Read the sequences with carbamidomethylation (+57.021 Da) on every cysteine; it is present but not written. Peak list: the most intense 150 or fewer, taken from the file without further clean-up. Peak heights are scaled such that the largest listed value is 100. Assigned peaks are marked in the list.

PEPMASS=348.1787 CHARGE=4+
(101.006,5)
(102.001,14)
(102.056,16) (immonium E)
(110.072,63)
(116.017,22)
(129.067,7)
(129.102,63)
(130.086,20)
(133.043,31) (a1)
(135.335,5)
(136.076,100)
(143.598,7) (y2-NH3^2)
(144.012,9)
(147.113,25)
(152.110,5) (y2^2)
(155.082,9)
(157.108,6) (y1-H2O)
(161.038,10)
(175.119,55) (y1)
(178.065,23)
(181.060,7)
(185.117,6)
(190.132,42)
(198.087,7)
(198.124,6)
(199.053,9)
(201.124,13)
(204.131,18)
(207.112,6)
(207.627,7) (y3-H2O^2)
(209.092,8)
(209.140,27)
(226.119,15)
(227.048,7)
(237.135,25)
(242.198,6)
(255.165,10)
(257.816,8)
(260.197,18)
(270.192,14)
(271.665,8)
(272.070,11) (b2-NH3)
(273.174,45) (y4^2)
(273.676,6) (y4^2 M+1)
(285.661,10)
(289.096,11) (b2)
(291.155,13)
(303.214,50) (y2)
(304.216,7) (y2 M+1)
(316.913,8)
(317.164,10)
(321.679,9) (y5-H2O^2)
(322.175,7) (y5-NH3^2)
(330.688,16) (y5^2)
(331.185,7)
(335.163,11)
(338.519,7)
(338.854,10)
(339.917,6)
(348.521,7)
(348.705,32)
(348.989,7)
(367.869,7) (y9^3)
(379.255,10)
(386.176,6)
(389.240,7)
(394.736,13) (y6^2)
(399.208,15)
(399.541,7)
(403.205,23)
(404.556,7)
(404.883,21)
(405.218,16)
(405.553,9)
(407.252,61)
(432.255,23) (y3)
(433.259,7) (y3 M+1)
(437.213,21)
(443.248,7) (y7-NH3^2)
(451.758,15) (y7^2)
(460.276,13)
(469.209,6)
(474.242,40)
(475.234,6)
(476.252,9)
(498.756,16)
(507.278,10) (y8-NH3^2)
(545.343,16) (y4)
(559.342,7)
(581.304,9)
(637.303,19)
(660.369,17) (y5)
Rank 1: CQAQNKDLEKR - 0.99
Modifications: only the fixed ones
Elemental formula: C55H96N20O20S
Theoretical neutral mass: 1388.6830 Da
Mass error: +1.9 ppm
Matched intensity: 27%
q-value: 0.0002
Protein's organism: Salmo salar
Residues whose order the peaks leave open: C1-Q2, A3-Q4

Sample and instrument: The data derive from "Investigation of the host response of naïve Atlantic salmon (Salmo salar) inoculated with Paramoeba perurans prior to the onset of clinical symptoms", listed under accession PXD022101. The biological material was derived from Salmo salar. Digestion enzyme: trypsin. MS/MS on Q Exactive, fragmentation by HCD.